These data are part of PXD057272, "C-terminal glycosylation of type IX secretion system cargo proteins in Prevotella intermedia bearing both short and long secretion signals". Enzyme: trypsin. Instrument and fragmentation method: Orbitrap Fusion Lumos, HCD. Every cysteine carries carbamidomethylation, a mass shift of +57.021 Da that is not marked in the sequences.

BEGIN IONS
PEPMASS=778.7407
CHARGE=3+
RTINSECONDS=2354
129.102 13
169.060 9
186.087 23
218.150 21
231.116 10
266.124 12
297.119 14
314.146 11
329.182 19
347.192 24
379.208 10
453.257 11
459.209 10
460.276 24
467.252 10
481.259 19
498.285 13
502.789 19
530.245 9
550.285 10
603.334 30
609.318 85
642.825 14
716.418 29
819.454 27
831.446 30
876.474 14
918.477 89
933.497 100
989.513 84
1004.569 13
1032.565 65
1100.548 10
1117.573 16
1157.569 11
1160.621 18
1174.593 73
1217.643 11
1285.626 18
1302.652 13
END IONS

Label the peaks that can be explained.
m/z 218.150: y2 +AK
m/z 347.192: y3 +E
m/z 460.276: y4 +I
m/z 603.334: y5 +E(me)
m/z 716.418: y6 +I
m/z 831.446: y7 +D
m/z 918.477: y8 +S
m/z 989.513: y9 +A
m/z 1117.573: y10 +Q
m/z 1174.593: y11 +G
m/z 1302.652: y12 +Q
m/z 231.116: b2 +VM
m/z 481.259: b4 +IH
m/z 609.318: b5 +Q
m/z 819.454: b7 +PL
m/z 876.474: b8 +G
m/z 933.497: b9 +G
m/z 467.252: b9++
m/z 1032.565: b10 +V
m/z 1160.621: b11 +Q
m/z 1217.643: b12 +G
m/z 129.102: y1-H2O
m/z 329.182: y3-H2O
m/z 1100.548: y10-NH3
m/z 550.285: y10-H2O++
m/z 1157.569: y11-NH3
m/z 1285.626: y12-NH3
m/z 642.825: y12-H2O++
m/z 1004.569: a10
m/z 186.087: internal QG
m/z 266.124: internal HQ
m/z 314.146: internal QGQ
m/z 379.208: internal IHQ
m/z 459.209: internal SDIE(me)

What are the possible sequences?
VMIHQPLGGVQGQASDIE(me)IEAK
Confidence in the match: good

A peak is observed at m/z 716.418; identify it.
mz=716.418; ion=y6; description=the last 6 residues (IEIEAK), charge 1+

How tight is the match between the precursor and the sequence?
Error -2.0 ppm vs. calculated m/z 778.7423.